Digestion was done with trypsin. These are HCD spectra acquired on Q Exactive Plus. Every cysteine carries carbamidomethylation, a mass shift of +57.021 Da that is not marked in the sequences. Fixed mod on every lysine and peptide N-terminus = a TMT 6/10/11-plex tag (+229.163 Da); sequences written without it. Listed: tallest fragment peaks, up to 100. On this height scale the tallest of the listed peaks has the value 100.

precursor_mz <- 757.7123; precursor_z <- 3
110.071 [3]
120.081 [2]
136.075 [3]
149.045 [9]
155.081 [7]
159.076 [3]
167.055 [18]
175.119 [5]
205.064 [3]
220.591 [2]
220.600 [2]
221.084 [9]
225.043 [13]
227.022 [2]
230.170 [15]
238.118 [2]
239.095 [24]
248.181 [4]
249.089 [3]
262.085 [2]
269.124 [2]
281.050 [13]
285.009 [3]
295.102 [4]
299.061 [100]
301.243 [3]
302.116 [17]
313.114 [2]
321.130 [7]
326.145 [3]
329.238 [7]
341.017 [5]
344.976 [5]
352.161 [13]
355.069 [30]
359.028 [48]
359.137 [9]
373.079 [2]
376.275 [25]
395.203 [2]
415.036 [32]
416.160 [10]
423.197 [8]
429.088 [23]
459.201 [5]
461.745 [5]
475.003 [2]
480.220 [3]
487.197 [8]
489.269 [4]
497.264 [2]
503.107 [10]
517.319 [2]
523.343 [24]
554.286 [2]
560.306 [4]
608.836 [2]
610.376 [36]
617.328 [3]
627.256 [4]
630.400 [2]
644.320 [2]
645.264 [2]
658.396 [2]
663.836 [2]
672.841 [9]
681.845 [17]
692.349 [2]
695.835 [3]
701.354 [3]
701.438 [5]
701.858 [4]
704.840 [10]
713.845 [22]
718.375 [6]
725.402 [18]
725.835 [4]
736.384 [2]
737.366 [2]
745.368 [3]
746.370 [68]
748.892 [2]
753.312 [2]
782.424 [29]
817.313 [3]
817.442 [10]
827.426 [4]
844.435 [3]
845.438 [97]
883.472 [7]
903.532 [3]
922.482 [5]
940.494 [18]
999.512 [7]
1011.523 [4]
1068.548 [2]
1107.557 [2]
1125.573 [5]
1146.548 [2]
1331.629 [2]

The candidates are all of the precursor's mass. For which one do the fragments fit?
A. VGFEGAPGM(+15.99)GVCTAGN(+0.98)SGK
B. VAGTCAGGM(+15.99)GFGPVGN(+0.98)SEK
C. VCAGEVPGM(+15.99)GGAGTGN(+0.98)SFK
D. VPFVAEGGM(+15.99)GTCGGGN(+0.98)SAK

Candidate C: VCAGEVPGM(+15.99)GGAGTGN(+0.98)SFK. Matching b and y ions: 2 for A, 3 for B, 20 for C and 2 for D.

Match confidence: firm
Annotation:
* 376.275 = y1
* 523.343 = y2
* 610.376 = y3
* 725.402 = y4
* 782.424 = y5
* 883.472 = y6
* 940.494 = y7
* 1011.523 = y8
* 1068.548 = y9
* 1125.573 = y10
* 713.845 = y13(2+)
* 329.238 = b1
* 489.269 = b2
* 560.306 = b3
* 617.328 = b4
* 746.370 = b5
* 845.438 = b6
* 999.512 = b8
* 1146.548 = b9
* 1331.629 = b12
* 922.482 = y7-H2O
* 461.745 = y7-H2O(2+)
* 497.264 = y8-H2O(2+)
* 1107.557 = y10-H2O
* 554.286 = y10-H2O(2+)
* 681.845 = y13-CH4SO(2+)
* 704.840 = y13-H2O(2+)
* 827.426 = b6-H2O
* 301.243 = a1
* 718.375 = a5
* 817.442 = a6
* 155.081 = internal PG
* 159.076 = internal GT
* 205.064 = internal GM(+15.99)
* 262.085 = internal GM(+15.99)G
* 302.116 = internal PGM(+15.99)
* 359.137 = internal PGM(+15.99)G
* 416.160 = internal PGM(+15.99)GG
* 487.197 = internal PGM(+15.99)GGA
* 120.081 = immonium F
* 230.170 = intact tag